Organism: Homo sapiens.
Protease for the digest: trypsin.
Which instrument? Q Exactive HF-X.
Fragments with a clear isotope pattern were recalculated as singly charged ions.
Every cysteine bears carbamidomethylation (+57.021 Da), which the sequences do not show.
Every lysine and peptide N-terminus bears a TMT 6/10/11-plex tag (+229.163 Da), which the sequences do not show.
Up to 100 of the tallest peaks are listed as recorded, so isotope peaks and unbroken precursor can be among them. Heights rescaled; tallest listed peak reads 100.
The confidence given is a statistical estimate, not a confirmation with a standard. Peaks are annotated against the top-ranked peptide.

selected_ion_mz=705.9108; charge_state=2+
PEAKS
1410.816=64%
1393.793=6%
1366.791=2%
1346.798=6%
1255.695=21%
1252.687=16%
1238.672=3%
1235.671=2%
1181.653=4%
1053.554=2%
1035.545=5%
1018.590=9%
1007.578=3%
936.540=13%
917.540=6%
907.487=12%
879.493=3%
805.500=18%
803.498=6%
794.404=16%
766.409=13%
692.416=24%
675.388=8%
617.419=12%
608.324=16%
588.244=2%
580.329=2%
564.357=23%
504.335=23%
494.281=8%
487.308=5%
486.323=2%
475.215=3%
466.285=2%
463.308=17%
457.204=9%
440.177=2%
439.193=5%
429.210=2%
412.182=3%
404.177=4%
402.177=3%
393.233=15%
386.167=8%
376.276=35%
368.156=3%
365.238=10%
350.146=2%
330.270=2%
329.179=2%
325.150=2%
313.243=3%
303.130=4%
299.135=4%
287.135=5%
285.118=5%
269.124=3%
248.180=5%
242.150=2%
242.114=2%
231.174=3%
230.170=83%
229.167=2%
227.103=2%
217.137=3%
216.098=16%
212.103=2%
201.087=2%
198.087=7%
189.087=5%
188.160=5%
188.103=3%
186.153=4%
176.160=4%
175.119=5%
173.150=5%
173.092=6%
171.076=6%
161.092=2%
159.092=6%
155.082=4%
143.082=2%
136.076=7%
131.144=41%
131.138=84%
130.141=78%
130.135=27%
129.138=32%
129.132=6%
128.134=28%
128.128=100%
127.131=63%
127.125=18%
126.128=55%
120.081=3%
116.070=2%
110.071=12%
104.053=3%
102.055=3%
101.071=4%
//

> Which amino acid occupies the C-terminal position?
Lysine, K.

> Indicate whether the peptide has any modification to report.
Negative.

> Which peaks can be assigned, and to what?
376.276 (y1), 504.335 (y2), 617.419 (y3), 803.498 (y4), 917.540 (y5), 1018.590 (y6), 393.233 (b1), 494.281 (b2), 608.324 (b3), 794.404 (b4), 907.487 (b5), 1035.545 (b6), 486.323 (y2-H2O), 487.308 (y2-NH3), 365.238 (a1), 466.285 (a2), 580.329 (a3), 766.409 (a4), 879.493 (a5), 1410.816 (precursor), 402.177 (internal TNW), 101.071 (immonium Q), 136.076 (immonium Y), 159.092 (immonium W), 230.170 (intact tag), 126.128 (reporter ion), 127.125 (reporter ion), 127.131 (reporter ion), 128.128 (reporter ion), 128.134 (reporter ion), 129.132 (reporter ion), 129.138 (reporter ion), 130.135 (reporter ion), 130.141 (reporter ion), 131.138 (reporter ion), 131.144 (reporter ion), 231.174 (intact tag iso1)

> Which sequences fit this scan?
1) YTNWIQK (near certain, 99%)

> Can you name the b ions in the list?
b1, b2, b3, b4, b5 and b6.

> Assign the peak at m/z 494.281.
You are looking at b2 at m/z 494.281, which corresponds to the first 2 residues (YT), charge 1+.